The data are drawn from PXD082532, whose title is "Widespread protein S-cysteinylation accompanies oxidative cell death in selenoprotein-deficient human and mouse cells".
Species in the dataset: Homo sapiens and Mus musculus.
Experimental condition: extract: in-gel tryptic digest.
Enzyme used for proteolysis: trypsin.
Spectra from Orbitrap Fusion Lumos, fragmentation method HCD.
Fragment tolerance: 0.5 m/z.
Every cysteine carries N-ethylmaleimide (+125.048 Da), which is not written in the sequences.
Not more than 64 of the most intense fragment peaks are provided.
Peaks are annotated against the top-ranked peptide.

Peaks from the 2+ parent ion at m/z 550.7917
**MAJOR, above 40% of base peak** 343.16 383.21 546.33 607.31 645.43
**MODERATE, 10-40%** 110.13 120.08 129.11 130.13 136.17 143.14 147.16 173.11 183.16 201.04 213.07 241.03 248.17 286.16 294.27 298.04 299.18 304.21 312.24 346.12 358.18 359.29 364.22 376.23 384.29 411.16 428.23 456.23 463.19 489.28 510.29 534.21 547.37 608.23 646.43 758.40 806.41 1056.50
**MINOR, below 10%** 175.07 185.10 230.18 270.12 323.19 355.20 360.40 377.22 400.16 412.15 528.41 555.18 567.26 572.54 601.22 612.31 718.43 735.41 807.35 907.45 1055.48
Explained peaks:
m/z 147.16: y1
m/z 248.17: y2
m/z 376.23: y3
m/z 489.28: y4
m/z 546.33: y5
m/z 645.43: y6
m/z 323.19: y6²⁺
m/z 758.40: y7
m/z 286.16: b2
m/z 343.16: b3
m/z 456.23: b4
m/z 555.18: b5
m/z 612.31: b6
m/z 129.11: y1-H2O
m/z 130.13: y1-NH3
m/z 230.18: y2-H2O
m/z 201.04: a1
m/z 428.23: a4
m/z 547.37: y5 13C
m/z 646.43: y6 13C
Sequences that fit:
1. CGGIVGIQTK (0.99)
PTMs: only the fixed ones | Theoretical neutral mass: 1099.5696 Da | Mass error: -0.7 ppm | Explained intensity: 43% | Cleavages seen: 8 of 9 | Protein: Gasdermin-E (GSDME, O60443) | Order not fixed by the main ion series: C1-G2